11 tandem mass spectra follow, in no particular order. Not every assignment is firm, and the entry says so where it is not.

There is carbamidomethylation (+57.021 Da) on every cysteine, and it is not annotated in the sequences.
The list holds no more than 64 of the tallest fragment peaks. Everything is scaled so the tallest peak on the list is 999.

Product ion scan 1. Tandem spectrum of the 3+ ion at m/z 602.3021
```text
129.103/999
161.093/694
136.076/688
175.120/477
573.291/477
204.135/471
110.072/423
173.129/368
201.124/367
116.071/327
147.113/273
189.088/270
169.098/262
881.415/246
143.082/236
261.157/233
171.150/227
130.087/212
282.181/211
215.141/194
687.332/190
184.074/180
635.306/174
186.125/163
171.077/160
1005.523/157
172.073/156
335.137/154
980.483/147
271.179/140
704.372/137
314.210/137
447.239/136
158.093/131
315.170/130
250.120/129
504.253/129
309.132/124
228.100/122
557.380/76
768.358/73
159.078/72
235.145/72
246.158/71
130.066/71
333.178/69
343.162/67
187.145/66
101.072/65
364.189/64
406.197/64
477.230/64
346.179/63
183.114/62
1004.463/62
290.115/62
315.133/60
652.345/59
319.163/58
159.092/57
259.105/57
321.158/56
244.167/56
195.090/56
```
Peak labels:
147.113 y_1
204.135 y_2
319.163 y_3
406.197 y_4
477.230 y_5
635.306 y_7
652.345 b_6
129.103 y_1-H2O
130.087 y_1-NH3
186.125 y_2-H2O
195.090 y_4-NH3²⁺
183.114 b_2-NH3
346.179 internal-YIS-H2O
364.189 internal-YIS
110.072 H immonium
136.076 Y immonium
Peptide matches:
1) KAIDSHLEYISAASDGK [strong]
Theoretical neutral mass: 1803.9003 Da
Residues whose order the peaks leave open: K1-H6, L7-I10, S11-A12

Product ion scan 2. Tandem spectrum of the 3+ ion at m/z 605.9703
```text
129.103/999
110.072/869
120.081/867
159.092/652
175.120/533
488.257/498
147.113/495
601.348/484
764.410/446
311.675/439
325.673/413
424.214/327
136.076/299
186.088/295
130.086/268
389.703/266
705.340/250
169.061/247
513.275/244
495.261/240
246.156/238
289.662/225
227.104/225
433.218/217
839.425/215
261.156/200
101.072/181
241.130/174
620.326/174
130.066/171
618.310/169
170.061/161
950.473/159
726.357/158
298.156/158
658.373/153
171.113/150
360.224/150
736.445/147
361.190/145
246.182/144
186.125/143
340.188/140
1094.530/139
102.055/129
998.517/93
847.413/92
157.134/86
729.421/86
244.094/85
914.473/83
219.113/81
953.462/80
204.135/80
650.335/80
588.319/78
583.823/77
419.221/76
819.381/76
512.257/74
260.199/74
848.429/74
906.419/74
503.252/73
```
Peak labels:
147.113 y_1
246.182 y_2
360.224 y_3
618.310 y_5
705.340 y_6
819.381 y_7
906.419 y_8
186.088 b_2
726.357 b_6
129.103 y_1-H2O
130.086 y_1-NH3
169.061 b_2-NH3
1094.530 b_10-NH3
340.188 internal-PEL
101.072 Q immonium
102.055 E immonium
159.092 W immonium
Peptide matches:
1) GQWKPELASNSEENVK [very strong]
Theoretical neutral mass: 1814.8799 Da
Residues whose order the peaks leave open: G1-Q2, W3-E6, L7-A8

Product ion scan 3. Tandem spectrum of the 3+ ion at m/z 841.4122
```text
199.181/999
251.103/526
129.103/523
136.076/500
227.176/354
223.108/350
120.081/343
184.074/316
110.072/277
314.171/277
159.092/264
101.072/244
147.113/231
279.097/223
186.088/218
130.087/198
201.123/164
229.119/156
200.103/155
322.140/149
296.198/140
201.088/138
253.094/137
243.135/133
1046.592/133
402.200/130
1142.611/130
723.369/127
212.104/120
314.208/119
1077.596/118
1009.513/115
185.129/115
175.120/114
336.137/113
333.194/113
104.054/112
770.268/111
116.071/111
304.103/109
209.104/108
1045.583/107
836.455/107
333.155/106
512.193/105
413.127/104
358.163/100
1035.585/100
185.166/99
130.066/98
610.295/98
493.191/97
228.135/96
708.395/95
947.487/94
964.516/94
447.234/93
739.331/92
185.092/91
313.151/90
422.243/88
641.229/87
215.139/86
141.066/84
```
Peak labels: no assignments
Peptide matches: none found

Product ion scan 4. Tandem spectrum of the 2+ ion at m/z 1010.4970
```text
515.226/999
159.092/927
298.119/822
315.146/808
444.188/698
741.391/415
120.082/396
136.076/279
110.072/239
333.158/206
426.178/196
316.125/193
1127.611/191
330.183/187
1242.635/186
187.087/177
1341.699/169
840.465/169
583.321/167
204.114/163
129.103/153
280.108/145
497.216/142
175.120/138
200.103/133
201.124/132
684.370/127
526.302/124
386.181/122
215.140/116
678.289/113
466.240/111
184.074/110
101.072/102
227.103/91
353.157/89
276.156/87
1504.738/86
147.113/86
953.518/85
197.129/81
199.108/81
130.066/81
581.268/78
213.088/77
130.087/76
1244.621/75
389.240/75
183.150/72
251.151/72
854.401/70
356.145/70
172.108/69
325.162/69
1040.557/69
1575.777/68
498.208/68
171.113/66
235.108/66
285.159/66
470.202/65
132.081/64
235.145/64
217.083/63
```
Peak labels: no assignments
Peptide matches: unassigned

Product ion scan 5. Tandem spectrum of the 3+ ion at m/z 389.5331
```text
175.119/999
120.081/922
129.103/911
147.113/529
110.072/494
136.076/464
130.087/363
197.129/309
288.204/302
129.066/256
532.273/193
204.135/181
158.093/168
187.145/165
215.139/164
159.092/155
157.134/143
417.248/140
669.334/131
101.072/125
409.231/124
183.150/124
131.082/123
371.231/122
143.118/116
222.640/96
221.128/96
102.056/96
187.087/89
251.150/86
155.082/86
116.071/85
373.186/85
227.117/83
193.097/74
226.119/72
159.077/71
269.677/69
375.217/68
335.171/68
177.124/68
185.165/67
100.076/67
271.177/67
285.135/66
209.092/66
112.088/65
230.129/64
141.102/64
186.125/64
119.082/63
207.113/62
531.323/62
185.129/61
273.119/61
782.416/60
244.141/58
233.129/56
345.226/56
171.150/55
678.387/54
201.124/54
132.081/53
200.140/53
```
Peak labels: no assignments
Peptide matches: no peptide assigned

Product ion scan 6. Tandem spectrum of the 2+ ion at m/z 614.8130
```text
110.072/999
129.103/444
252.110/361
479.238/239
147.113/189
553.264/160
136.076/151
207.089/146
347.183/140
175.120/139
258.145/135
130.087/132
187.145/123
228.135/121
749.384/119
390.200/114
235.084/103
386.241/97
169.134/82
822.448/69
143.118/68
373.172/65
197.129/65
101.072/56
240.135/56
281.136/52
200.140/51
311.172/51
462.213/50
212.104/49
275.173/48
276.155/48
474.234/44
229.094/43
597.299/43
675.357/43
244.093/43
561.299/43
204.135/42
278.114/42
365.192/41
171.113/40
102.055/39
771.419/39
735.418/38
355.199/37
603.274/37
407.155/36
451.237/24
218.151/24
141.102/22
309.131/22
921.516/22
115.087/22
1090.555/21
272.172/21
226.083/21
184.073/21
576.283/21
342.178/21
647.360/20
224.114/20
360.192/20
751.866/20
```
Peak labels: no assignments
Peptide matches: unidentified

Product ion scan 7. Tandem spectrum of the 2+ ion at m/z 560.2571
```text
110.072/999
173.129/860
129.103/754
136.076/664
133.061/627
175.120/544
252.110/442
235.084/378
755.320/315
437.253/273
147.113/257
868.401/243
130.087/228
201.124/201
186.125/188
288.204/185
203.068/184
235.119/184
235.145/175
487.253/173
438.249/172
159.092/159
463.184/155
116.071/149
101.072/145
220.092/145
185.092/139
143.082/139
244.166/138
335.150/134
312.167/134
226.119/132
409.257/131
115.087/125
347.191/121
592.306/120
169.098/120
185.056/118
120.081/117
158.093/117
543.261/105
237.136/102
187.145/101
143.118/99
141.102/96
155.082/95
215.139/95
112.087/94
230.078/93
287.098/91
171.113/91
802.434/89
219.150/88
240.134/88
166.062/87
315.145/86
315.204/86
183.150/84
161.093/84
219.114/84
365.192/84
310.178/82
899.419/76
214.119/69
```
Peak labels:
175.120 y_1
335.150 y_2
755.320 y_6
868.401 y_7
252.110 b_2
365.192 b_3
158.093 y_1-NH3
235.084 b_2-NH3
110.072 H immonium
112.087 R-NH3 immonium
120.081 F immonium
Peptide matches:
1) NHLGSFECR [weak]

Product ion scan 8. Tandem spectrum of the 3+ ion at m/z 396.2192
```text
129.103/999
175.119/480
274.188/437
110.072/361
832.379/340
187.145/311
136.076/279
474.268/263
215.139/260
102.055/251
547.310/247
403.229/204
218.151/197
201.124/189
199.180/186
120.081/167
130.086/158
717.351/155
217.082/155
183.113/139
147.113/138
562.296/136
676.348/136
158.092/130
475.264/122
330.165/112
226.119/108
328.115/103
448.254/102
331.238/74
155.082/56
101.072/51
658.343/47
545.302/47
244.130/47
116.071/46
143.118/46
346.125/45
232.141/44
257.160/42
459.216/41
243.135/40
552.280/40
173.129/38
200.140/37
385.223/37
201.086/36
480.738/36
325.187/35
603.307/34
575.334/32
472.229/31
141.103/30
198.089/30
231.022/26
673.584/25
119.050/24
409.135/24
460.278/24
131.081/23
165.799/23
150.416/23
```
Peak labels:
175.119 y_1
274.188 y_2
403.229 y_3
474.268 y_4
603.307 y_5
717.351 y_6
832.379 y_7
480.738 y_8²⁺
158.092 y_1-NH3
257.160 y_2-NH3
385.223 y_3-H2O
472.229 y_8-NH3²⁺
199.180 a_2
102.055 E immonium
Peptide matches:
1) LLKDNEAEVR [very strong]
Theoretical neutral mass: 1185.6354 Da
Residues whose order the peaks leave open: none

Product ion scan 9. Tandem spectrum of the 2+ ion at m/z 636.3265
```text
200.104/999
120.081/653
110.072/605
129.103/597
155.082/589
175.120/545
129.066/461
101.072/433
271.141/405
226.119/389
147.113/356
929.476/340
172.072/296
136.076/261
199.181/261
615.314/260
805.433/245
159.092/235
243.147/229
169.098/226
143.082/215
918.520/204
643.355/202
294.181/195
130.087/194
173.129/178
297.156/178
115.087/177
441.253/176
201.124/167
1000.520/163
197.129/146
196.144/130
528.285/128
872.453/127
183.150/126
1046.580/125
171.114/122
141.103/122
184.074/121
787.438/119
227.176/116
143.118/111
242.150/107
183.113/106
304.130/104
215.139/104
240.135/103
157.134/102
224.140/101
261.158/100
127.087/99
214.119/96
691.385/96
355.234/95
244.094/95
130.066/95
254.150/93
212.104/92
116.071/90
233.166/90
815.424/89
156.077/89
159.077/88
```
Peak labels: no assignments
Peptide matches: unidentified

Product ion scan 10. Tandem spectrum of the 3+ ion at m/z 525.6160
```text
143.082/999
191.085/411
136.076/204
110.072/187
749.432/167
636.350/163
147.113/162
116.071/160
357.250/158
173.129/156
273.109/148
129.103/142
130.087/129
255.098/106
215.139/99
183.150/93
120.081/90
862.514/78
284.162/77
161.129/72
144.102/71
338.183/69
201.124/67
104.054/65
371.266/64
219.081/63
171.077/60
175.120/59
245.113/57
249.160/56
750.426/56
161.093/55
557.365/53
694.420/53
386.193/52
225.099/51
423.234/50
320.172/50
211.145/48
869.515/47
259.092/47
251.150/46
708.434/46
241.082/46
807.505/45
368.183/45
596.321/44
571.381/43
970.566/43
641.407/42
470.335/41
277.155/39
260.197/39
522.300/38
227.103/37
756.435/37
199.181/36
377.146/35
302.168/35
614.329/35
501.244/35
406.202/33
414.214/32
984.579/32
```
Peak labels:
147.113 y_1
260.197 y_2
357.250 y_3
470.335 y_4
557.365 y_5
277.155 b_2
750.426 b_6
129.103 y_1-H2O
130.087 y_1-NH3
249.160 a_2
120.081 F immonium
136.076 Y immonium
Peptide matches:
1) YLGFLRS[Phospho]TSLPIK [weak]
2) YLGFLRST[Phospho]SLPIK [very weak]

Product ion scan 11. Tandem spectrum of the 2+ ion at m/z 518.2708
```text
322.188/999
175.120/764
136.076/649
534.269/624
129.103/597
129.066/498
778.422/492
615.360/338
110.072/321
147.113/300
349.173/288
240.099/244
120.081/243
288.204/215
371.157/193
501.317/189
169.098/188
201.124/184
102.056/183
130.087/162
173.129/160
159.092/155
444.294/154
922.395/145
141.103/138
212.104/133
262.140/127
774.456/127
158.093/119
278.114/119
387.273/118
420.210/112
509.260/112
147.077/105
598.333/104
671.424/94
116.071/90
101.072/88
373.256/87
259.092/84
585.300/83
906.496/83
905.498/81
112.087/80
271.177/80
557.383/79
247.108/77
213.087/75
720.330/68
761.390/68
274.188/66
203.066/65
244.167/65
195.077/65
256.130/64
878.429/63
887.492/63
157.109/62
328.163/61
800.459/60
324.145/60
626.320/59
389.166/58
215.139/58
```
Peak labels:
175.120 y_1
288.204 y_2
387.273 y_3
501.317 y_4
615.360 y_5
778.422 y_6
157.109 y_1-H2O
158.093 y_1-NH3
271.177 y_2-NH3
598.333 y_5-NH3
761.390 y_6-NH3
240.099 b_2-H2O
102.056 a_1
509.260 precursor-H2O²⁺
328.163 internal-NNV
101.072 Q immonium
112.087 R-NH3 immonium
136.076 Y immonium
Peptide matches:
1) EQYNNVLR [strong]
Theoretical neutral mass: 1034.5145 Da
Residues whose order the peaks leave open: E1-Q2

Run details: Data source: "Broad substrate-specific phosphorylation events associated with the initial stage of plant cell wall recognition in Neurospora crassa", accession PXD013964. The biological material was derived from Neurospora crassa. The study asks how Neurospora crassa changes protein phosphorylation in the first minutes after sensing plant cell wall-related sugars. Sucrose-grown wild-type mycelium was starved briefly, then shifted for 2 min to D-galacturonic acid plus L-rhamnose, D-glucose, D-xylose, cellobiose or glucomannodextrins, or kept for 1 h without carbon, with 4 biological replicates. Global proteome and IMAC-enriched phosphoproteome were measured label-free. Sample conditions: strain: FGSC 2489; genotype: wild type; medium: Vogel's salts, pre-grown on 2% sucrose; treatment: cellobiose; dose: 0.5%; time: 2 minute. Peptides were generated by digestion with trypsin. Instrument for these spectra: Q Exactive.